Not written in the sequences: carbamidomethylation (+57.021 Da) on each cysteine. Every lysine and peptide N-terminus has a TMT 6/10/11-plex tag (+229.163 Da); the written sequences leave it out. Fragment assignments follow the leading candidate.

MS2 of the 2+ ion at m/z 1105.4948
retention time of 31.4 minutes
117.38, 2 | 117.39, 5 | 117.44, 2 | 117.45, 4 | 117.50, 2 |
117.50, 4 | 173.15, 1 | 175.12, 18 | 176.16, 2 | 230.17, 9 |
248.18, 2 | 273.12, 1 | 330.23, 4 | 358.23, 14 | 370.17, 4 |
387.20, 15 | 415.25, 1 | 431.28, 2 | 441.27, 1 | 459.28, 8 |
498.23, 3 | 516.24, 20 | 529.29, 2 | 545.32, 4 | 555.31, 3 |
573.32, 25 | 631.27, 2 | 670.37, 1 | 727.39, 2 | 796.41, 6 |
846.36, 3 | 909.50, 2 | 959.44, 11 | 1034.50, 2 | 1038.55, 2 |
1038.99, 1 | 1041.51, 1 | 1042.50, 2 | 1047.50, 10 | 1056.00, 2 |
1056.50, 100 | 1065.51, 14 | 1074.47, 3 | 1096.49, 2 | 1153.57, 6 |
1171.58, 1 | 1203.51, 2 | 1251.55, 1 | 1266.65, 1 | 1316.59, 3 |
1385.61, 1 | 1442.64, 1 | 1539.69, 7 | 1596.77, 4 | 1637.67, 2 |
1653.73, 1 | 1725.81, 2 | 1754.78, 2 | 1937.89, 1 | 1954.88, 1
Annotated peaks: {"175.12": "y1", "387.20": "y3", "516.24": "y4", "631.27": "y5", "846.36": "y7", "959.44": "y8", "1074.47": "y9", "1203.51": "y10", "1316.59": "y11", "1637.67": "y14", "358.23": "b1", "459.28": "b2", "573.32": "b3", "670.37": "b4", "727.39": "b5", "1251.55": "b9", "273.12": "y2-NH3", "370.17": "y3-NH3", "498.23": "y4-H2O", "1385.61": "y12-H3PO4", "1442.64": "y13-H3PO4", "1539.69": "y14-H3PO4", "1653.73": "y15-H3PO4", "1754.78": "y16-H3PO4", "441.27": "b2-H2O", "555.31": "b3-H2O", "796.41": "b6-H3PO4", "909.50": "b7-H3PO4", "1038.55": "b8-H3PO4", "1153.57": "b9-H3PO4", "1266.65": "b10-H3PO4", "1596.77": "b13-H3PO4", "1725.81": "b14-H3PO4", "1937.89": "b16-H3PO4", "330.23": "a1", "431.28": "a2", "545.32": "a3", "1056.50": "precursor-H3PO4^2", "1096.49": "precursor-H2O^2", "230.17": "intact tag"}
Top hit: QTNPGS(+79.97)LEDLSQDEPDR - confident, 99%
Mods: phosphorylation on S6 | Molecular formula: C84[13C]4H142N24[15N]O39P | Calculated monoisotopic mass: 2208.9739 Da | Explained intensity: 83% | Cleavages seen: 14 of 16 | Protein match: Inositol hexakisphosphate and diphosphoinositol-pentakisphosphate kinase 1 isoform X1 (ppip5k1b, A0AC58IY18) | Protein positions: 945-961 | Observed mass: 2208.975 Da | Residues whose order the peaks leave open: S11-Q12, P15-D16

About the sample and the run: The sample analysed here came from Danio rerio. Experimental condition: material: liver; extract: IMAC phosphopeptide enrichment; tmt mix: wild type and elovl6 knockout livers. enzyme=trypsin. Instrument and fragmentation method: Q Exactive Plus, HCD.